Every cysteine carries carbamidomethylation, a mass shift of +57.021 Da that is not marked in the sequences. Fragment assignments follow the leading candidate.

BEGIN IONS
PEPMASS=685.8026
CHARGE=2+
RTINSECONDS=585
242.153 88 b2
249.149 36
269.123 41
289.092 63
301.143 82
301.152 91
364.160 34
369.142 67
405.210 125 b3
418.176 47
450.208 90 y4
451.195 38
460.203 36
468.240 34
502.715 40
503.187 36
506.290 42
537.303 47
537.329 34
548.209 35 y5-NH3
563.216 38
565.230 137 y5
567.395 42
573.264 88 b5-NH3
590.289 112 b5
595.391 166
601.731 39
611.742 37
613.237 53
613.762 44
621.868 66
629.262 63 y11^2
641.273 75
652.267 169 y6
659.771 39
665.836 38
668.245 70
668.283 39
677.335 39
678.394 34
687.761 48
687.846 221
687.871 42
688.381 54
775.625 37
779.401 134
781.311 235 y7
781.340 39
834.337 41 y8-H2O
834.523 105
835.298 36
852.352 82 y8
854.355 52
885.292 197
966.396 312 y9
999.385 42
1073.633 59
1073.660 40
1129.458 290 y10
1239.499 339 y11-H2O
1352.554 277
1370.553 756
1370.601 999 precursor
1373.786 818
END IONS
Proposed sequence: IQYNAESDGSMR
How sure: very high, 99%
Competing matches: none
Mods: none | Chemical formula: C55H87N17O22S | Monoisotopic mass: 1369.5932 Da | Bond coverage: 8 of 11 | Measured neutral mass: 1369.591 Da | Specificity: one end was not made by the enzyme | Residues the ladder does not order: G9-R12

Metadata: In terms of species, the sample is from Akkermansia muciniphila ATCC BAA-835. Sample details: strain: ATCC BAA-835; treatment: monoculture; medium: BHI base medium; material: cell pellet; time: 24 h. enzyme=trypsin. Data acquired on timsTOF Pro.